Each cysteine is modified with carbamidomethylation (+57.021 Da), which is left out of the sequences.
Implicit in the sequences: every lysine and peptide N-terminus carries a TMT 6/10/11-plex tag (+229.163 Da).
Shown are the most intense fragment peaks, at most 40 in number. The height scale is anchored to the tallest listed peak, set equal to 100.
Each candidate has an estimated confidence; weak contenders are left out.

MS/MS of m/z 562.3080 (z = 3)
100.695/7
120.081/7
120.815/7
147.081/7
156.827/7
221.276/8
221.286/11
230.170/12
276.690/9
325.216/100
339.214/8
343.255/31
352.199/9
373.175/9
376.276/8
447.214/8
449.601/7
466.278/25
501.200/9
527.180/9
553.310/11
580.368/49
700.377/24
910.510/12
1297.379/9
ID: LPGT[Phospho]PPLFSPPPR - very high
Elemental formula: C74[13C]4H123N17[15N]O21P | Theoretical neutral mass: 1683.8952 Da | Precursor error: +4.1 ppm | Matched intensity: 45% | Backbone bonds with an ion: 5 of 12 | Protein match: B-cell lymphoma/leukemia 11B (Bcl11b, Q99PV8) | Position in protein: 310-322 | Species: Mus musculus
Assignments: y4 = 466.278 | y5 = 553.310 | y6 = 700.377 | y8 = 910.510 | b1 = 343.255 | y3-17 = 352.199 | b4-98 = 580.368 | Imm-F = 120.081 | cleaved tag = 230.170

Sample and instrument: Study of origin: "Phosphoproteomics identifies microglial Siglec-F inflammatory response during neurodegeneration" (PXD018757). The sample analysed here came from Mus musculus. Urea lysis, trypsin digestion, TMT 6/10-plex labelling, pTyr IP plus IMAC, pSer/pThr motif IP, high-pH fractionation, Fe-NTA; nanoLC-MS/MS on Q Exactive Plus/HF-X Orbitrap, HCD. Experimental condition: method: TMT labelled, phosphopeptide enrichment, LC-MS/MS. Protease used: trypsin. Fragmentation method: HCD.